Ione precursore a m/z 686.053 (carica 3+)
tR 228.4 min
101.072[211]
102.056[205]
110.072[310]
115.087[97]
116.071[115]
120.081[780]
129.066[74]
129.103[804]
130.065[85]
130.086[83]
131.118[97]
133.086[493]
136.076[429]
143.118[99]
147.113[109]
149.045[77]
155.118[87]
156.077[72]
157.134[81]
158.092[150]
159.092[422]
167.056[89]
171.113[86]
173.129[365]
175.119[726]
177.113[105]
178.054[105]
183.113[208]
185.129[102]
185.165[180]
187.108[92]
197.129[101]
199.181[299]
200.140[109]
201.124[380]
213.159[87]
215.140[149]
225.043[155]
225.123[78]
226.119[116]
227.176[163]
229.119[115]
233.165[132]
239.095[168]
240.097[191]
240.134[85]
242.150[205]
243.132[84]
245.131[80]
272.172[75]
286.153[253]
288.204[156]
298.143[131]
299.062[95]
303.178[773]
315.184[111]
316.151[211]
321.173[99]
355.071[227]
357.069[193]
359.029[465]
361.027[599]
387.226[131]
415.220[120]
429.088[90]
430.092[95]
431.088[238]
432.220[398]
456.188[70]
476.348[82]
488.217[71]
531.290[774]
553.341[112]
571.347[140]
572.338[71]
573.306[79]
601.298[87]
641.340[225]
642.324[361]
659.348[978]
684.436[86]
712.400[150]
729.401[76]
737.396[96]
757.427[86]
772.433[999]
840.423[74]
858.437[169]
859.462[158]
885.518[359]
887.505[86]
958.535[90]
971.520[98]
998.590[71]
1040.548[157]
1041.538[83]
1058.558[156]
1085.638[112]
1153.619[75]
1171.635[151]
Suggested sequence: LSDVWKELSLLLQVEQR - confident
Molecular formula: C93H154N24O28 | Intensity explained: 52% | Cleavages seen: 15 of 16 | Protein match: Mixed lineage kinase domain-like protein (MLKL, Q8NB16) | Residues whose order the peaks leave open: L1-S2
Explained peaks: 772.433 -> y6, 659.348 -> y5, 531.290 -> y4, 303.178 -> y2, 175.119 -> y1, 159.092 -> W immonium, 432.220 -> y3, 201.124 -> b2, 173.129 -> a2, 642.324 -> y5-17, 885.518 -> y7, 199.181 -> int LL-28, 286.153 -> y2-17, 641.340 -> y5-18, 101.072 -> Q immonium, 316.151 -> b3, 183.113 -> b2-18, 242.150 -> int LQ, 102.056 -> E immonium, 858.437 -> b7, 227.176 -> int LL, 1040.548 -> b9-18, 1058.558 -> b9, 1171.635 -> b10, 158.092 -> y1-17, 387.226 -> a4, 298.143 -> b3-18, 415.220 -> b4, 229.119 -> int VE, 1085.638 -> y9, 315.184 -> int WK, 321.173 -> y5-18^2+, 971.520 -> b8, 601.298 -> b5, 573.306 -> a5, 729.401 -> b6, 1153.619 -> b10-18, 840.423 -> b7-18, 488.217 -> int SDVW

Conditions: The sample originates from Homo sapiens. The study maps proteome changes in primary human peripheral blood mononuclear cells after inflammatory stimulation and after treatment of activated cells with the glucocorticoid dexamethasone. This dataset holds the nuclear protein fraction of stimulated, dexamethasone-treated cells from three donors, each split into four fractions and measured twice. Experimental condition: material: peripheral blood mononuclear cells; treatment: inflammatory stimulation plus dexamethasone; extract: nuclear proteins; method: Q Exactive LC-MS/MS. Proteolysis was carried out with trypsin. The method of fragmentation was HCD.